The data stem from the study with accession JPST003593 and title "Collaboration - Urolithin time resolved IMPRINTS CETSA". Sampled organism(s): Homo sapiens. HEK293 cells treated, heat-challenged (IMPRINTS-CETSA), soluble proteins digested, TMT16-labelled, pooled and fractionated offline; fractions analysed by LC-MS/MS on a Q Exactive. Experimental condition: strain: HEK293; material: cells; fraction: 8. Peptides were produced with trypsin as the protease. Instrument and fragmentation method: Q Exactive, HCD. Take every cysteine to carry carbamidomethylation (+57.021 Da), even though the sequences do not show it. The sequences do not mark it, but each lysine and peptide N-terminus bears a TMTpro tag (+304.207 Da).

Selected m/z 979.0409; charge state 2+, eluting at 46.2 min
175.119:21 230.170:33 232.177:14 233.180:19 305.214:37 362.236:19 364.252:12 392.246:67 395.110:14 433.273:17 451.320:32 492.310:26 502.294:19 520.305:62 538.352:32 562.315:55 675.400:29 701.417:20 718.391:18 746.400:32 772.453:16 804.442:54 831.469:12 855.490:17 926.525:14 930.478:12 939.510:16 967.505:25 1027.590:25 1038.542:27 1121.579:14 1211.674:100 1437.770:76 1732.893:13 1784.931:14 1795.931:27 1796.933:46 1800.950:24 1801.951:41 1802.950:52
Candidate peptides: {"SQPEPSPVLSQLSQR": "near certain"}
Modified residues: only the fixed ones
Molecular formula: C78[13C]7H142N22[15N]2O28
Theoretical neutral mass: 1956.0601 Da
Explained intensity: 42%
Bonds covered: 6 of 14
Protein: Ubiquitin-associated protein 2 (UBAP2, Q5T6F2)
Residues whose order the peaks leave open: P3-E4, P5-S6, P7-V8, L9-Q14
Interpreted peaks: y_1 = 175.119, y_7 = 831.469, y_9 = 1027.590, y_11 = 1211.674, y_13 = 1437.770, b_1 = 392.246, b_2 = 520.305, b_4 = 746.400, b_6 = 930.478, b_2-H2O = 502.294, a_1 = 364.252, a_2 = 492.310, whole tag = 305.214